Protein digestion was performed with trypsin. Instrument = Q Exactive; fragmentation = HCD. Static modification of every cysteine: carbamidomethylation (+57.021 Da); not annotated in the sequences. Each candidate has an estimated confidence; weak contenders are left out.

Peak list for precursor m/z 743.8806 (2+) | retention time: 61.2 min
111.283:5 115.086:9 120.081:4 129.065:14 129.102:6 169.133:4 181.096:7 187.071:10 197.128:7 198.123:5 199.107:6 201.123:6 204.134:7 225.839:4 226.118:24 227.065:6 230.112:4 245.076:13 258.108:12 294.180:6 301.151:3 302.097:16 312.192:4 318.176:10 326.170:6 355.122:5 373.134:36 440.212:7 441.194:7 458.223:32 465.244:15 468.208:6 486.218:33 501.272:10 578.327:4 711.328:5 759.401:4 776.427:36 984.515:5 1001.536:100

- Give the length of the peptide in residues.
  Residue count: 14.

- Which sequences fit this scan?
  AGEDIPQPTIFNGK
Certainty: 90%
Alternatives: n/a

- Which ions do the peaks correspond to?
  y2+ 204.134
y3+ 318.176
y4+ 465.244
y5+ 578.327
y7+ 776.427
y9+ 1001.536
y9++ 501.272
b2+ 129.065
b3+ 258.108
b4+ 373.134
b5+ 486.218
b7+ 711.328
y1-H2O+ 129.102
y3-NH3+ 301.151
y7-NH3+ 759.401
y9-NH3+ 984.515
b4-H2O+ 355.122
b5-H2O+ 468.208
a3+ 230.112
a5+ 458.223
int PT-H2O 181.096
int GE 187.071
int PQ-CO 198.123
int PT 199.107
int PQ 226.118
int ED-H2O 227.065
int ED 245.076
int PTI-H2O 294.180
int GED 302.097
int PTI 312.192
int DIP 326.170
F immonium 120.081

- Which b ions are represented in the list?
  b2, b3, b4, b5 and b7.